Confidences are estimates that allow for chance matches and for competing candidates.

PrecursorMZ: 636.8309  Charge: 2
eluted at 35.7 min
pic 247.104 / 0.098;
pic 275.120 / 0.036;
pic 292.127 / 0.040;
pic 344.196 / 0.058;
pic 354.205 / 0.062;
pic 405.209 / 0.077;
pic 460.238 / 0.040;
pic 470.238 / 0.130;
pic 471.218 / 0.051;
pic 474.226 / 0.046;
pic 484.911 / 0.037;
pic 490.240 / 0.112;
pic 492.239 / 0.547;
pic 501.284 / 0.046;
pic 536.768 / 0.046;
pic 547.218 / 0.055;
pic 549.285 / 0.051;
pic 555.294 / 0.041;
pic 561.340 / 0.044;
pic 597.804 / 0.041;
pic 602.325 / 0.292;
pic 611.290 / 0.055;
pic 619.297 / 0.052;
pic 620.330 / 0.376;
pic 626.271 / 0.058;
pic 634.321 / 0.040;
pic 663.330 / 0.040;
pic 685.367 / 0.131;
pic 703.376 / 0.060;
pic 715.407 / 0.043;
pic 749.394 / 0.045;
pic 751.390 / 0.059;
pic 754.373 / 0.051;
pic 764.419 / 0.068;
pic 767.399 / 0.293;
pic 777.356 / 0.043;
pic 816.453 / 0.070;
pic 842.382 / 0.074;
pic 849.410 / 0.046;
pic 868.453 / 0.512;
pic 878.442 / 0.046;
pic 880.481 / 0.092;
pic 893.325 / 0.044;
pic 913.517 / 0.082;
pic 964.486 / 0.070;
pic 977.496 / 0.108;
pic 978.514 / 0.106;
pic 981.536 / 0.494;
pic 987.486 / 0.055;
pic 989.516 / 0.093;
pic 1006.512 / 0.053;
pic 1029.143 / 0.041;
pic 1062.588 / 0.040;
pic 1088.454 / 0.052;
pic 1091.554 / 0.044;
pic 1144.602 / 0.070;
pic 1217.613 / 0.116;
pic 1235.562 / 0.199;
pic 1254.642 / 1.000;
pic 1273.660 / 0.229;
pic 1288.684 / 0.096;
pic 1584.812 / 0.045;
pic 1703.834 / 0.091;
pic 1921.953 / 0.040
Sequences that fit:
1. QYLTFKPQTF (confidence 99%)
Formula: C62H89N13O16 | Theoretical neutral mass: 1271.6550 Da | Intensity explained: 43% | Cleavages seen: 8 of 9 | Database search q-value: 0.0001 | From protein: N-acetylgalactosaminyltransferase 7 (GALNT7, Q86SF2) | Organism: Homo sapiens | Neutral mass: 1271.647 Da | Order not shown by the fragments: T9-F10
Matched peaks: 492.239: y4, 620.330: y5, 767.399: y6, 868.453: y7, 981.536: y8, 1144.602: y9, 292.127: b2, 405.209: b3, 878.442: b7, 1006.512: b8, 474.226: y4-18, 602.325: y5-18, 749.394: y6-18, 964.486: y8-17, 989.516: b8-17, 354.205: internal KPQ, 501.284: internal FKPQ

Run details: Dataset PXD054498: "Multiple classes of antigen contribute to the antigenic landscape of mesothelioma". organism=Homo sapiens. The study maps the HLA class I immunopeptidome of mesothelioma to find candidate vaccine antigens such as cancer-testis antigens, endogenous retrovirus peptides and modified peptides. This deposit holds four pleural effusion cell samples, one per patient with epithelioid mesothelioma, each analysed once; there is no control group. Recorded for this sample: material: pleural effusion cells; clinical group: epithelioid malignant pleural mesothelioma; extract: HLA class I peptides (W6/32 immunoprecipitation). No protease step here; the peptides were measured undigested. These spectra were measured on Bruker Daltonics timsTOF series.